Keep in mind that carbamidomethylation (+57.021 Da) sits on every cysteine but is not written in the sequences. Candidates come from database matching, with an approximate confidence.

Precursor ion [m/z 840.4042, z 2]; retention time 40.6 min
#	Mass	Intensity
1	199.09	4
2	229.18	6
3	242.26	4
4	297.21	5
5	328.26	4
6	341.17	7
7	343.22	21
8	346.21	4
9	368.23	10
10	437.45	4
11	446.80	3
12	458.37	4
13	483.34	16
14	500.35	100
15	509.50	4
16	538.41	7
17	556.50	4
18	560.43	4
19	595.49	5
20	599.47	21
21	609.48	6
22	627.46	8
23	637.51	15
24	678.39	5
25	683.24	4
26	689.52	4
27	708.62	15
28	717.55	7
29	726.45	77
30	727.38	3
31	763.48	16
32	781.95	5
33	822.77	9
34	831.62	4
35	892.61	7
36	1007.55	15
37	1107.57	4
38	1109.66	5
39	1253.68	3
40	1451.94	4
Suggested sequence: VEPTFVDEPAHDPAR (99%)
Mods: none
Formula: C74H110N20O25
Precursor mass error: -0.7 ppm
Share of listed intensity explained: 40%
Annotation: [(343.22, "y3"), (458.37, "y4"), (595.49, "y5"), (763.48, "y7"), (892.61, "y8"), (446.80, "y8++"), (1007.55, "y9"), (1253.68, "y11"), (627.46, "y11++"), (726.45, "y13++"), (717.55, "y13-H2O++"), (781.95, "y14-H2O++"), (556.50, "b5-H2O"), (831.62, "parent-H2O++")]

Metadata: Organism: Methylorubrum extorquens PA1. The proteins were cleaved with trypsin. Data were collected with HCD fragmentation on Orbitrap Fusion. Fragment masses are of low resolution, good to about 0.5 m/z.